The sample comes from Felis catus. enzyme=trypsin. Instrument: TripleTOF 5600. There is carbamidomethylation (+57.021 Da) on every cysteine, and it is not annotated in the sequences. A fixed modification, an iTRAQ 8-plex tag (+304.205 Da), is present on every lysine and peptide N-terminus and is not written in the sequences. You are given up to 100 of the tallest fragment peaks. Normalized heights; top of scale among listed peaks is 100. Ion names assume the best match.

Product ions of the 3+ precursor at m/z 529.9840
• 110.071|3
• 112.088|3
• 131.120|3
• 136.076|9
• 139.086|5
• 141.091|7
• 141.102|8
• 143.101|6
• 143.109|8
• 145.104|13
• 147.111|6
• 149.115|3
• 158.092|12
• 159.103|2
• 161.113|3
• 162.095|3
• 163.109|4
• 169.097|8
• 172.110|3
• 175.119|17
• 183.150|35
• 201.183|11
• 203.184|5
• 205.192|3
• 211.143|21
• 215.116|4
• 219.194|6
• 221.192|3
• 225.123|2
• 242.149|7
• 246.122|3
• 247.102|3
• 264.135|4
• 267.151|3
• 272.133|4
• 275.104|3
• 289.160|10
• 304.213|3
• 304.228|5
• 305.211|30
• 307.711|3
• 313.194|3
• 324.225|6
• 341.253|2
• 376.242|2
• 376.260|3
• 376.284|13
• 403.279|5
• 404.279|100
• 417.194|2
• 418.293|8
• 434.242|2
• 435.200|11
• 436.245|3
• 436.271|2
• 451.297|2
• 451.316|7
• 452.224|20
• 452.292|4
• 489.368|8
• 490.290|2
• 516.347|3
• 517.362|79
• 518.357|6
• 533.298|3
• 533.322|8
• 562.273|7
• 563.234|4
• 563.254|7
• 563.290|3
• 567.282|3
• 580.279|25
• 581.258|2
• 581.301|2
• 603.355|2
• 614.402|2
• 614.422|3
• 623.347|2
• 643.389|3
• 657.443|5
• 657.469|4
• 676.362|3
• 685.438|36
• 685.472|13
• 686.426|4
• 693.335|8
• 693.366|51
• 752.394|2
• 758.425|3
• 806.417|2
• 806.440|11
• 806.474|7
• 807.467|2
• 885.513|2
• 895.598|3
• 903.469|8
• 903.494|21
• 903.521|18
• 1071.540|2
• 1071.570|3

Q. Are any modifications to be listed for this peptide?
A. The answer is no.

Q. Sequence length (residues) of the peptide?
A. 12 residues long.

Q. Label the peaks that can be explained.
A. 175.119 (y1 +R); 289.160 (y3 +GG); 452.224 (y4 +Y); 580.279 (y5 +Q); 693.366 (y6 +L); 806.440 (y7 +I); 903.494 (y8 +P); 1071.570 (y10 +PA); 404.279 (b1 +V); 517.362 (b2 +L); 614.422 (b3 +P); 685.438 (b4 +A); 895.598 (b6 +PI); 158.092 (y1-17); 215.116 (y2-17); 272.133 (y3-17); 435.200 (y4-17); 563.254 (y5-17); 376.284 (a1); 489.368 (a2); 141.102 (internal PA-28); 169.097 (internal PA); 183.150 (internal LP-28); 211.143 (internal LP); 242.149 (internal LQ); 324.225 (internal PIL); 112.088 (Imm-R-17); 136.076 (Imm-Y); 305.211 (tag ion)

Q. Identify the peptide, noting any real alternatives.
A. VLPAPILQYGGR, confident, 99%

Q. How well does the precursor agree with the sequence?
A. Calculation gives m/z 529.9890, hence an error of -9.4 ppm.